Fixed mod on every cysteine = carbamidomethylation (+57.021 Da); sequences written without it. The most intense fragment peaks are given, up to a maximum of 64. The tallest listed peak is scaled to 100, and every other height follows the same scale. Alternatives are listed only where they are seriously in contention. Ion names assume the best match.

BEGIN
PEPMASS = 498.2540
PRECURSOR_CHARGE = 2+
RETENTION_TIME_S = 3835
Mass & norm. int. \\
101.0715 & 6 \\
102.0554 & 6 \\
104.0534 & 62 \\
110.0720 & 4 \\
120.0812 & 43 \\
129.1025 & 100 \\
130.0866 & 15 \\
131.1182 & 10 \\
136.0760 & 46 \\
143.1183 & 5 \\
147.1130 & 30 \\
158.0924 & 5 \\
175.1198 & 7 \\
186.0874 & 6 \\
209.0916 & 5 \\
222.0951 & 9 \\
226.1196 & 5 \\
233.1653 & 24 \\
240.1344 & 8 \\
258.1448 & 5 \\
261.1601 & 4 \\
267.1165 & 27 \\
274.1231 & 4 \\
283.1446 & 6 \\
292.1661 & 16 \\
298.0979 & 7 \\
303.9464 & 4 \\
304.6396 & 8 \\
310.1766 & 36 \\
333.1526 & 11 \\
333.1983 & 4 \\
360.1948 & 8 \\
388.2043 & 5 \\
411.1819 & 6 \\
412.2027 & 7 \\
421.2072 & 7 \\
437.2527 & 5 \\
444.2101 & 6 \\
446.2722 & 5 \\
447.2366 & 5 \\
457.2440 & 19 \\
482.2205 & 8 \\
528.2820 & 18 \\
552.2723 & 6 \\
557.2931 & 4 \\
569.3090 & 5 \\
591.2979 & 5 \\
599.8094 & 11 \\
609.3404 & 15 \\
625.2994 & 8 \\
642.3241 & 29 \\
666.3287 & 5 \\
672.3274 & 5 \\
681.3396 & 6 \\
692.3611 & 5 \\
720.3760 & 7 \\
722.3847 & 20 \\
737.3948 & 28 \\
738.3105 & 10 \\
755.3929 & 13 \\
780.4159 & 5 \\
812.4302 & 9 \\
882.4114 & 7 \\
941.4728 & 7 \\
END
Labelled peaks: 136.0760 [Imm-Y], 158.0924 [y1-NH3], 175.1198 [y1], 274.1231 [b2], 437.2527 [y3], 722.3847 [y6], 882.4114 [y7]
Best hit: LCGLDYVR - fairly confident
Chemical formula: C43H70N12O13S
Share of listed intensity explained: 11%
Bonds covered: 4 of 7
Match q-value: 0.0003
Organism: Mus musculus
Probably co-isolated: MYKEEGLNAFYK, charge 3, m/z 498.24; its peaks: 147.1130 [y1], 310.1766 [y2], 457.2440 [y3], 528.2820 [y4], 642.3241 [y5], 738.3105 [b6], 812.4302 [y7], 941.4728 [y8]

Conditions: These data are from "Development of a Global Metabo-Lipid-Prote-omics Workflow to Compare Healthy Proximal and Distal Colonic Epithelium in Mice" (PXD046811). Species sampled: Mus musculus. The sample: genotype: wild type; health: healthy. enzyme=trypsin. Acquisition details: instrument Q Exactive HF-X, fragmentation HCD.